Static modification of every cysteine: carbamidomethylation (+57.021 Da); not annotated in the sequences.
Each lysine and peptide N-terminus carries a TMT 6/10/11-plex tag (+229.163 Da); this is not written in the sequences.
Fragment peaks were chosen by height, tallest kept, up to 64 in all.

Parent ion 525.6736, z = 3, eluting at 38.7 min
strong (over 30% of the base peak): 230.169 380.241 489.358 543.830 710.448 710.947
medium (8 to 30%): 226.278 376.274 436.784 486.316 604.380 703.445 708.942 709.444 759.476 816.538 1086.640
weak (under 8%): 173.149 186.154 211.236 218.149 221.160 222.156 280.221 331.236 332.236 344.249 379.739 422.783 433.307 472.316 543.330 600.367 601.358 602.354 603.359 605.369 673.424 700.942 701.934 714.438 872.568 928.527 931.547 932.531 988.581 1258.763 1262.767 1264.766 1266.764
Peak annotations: 376.274 -> y1; 489.358 -> y2; 604.380 -> y3; 703.445 -> y4; 816.538 -> y5; 988.581 -> y7; 759.476 -> b3; 380.241 -> b3^2+; 872.568 -> b4; 436.784 -> b4^2+; 486.316 -> b5^2+; 1086.640 -> b6; 543.830 -> b6^2+; 600.367 -> b7^2+; 230.169 -> intact tag
Proposed peptide: KGDIVDIK [confident]
Mods: only the fixed ones
Formula: C63[13C]12H130N13[15N]3O19
Precursor error: -1.4 ppm
Bonds covered: 6 of 7
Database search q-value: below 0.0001
Protein's organism: Homo sapiens

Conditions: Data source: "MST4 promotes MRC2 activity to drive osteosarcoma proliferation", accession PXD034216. The sample analysed here came from Homo sapiens. Experimental condition: strain: SaOS-2; material: osteosarcoma cells; tmt mix: MST4 overexpression and empty vector control, three replicates each. Protein cleavage by trypsin. How were the spectra acquired? On Orbitrap Fusion, using HCD.